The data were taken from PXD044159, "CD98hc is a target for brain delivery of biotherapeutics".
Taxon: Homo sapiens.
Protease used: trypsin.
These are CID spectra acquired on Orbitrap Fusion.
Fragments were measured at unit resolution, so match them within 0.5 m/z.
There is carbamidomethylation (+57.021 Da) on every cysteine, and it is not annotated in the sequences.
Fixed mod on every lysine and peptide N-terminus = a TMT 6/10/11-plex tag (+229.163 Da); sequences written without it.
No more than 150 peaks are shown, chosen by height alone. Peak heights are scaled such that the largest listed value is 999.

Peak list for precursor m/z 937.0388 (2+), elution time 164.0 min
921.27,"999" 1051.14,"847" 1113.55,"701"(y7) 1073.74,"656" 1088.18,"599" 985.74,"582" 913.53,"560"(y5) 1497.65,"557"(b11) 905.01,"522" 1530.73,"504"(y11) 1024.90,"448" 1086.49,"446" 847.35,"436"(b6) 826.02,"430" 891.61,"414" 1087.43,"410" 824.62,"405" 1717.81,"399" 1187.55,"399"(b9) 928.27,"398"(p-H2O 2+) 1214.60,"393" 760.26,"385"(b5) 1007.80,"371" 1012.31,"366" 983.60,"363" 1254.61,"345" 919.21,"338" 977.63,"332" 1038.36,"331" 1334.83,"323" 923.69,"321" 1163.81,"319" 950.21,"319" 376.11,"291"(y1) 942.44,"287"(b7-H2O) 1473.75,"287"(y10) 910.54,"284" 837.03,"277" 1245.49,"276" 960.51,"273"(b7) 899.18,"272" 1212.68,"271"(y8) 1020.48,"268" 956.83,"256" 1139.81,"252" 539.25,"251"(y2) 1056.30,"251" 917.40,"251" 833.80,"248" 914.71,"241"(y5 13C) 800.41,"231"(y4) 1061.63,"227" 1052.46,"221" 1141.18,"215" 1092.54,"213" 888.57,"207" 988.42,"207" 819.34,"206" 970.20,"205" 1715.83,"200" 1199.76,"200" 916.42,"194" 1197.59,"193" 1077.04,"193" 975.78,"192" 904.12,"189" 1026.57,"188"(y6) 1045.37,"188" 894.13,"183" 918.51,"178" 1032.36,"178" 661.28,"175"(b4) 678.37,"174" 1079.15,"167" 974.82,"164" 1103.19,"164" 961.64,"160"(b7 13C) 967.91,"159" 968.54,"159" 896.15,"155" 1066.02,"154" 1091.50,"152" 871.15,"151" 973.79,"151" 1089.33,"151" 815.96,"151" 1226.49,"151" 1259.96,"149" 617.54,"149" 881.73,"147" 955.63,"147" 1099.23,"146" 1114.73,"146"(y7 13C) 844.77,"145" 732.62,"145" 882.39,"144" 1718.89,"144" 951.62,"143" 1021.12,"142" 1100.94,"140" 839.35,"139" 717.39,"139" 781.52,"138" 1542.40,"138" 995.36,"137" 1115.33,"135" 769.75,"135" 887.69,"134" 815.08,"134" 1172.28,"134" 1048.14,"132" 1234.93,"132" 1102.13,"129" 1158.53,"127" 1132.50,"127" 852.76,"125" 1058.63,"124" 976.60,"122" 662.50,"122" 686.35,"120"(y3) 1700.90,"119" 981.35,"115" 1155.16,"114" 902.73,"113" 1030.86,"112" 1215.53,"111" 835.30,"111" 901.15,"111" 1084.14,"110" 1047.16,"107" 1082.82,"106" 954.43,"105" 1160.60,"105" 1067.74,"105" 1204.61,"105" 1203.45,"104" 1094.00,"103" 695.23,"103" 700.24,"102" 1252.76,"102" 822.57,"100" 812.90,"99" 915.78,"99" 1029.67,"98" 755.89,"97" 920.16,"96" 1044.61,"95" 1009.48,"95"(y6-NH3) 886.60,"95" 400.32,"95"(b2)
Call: IGCTVSLLNFYK
Est. probability: 0.99
Competing matches: none
Molecular formula: C81[13C]8H143N17[15N]2O22S
Precursor error: +2.4 ppm
Explained intensity: 21%
Bonds covered: 10 of 11
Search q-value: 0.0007
Organism: Homo sapiens
Neutral mass: 1872.063 Da